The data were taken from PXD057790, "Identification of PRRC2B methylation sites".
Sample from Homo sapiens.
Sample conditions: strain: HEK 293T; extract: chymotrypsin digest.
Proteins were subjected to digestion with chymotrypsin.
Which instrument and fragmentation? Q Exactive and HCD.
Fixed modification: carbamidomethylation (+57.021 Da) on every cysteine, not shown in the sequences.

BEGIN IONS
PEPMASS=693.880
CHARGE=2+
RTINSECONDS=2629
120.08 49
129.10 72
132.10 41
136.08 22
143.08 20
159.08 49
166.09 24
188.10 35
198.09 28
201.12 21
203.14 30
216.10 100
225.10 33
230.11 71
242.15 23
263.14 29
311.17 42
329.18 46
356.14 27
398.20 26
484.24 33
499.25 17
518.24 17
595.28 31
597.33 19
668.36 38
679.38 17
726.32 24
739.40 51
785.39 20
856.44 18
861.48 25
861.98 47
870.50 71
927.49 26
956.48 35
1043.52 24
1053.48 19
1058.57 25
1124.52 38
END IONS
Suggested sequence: NTLSTPEEKLAAL
How sure: 0.90
PTMs: none | Formula: C60H103N15O22 | Theoretical neutral mass: 1385.7402 Da | Matched intensity: 42% | Bonds covered: 5 of 12 | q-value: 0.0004 | Neutral mass: 1385.745 Da
Annotated peaks: y1 = 132.10, a2 = 188.10, b2-H2O = 198.09, y2 = 203.14, b2 = 216.10, b3-H2O = 311.17, b3 = 329.18, internal PEE = 356.14, b4-H2O = 398.20, internal PEEK = 484.24, b5-H2O = 499.25, internal PEEKL = 597.33, internal PEEKLA = 668.36, y8 = 870.50, y10 = 1058.57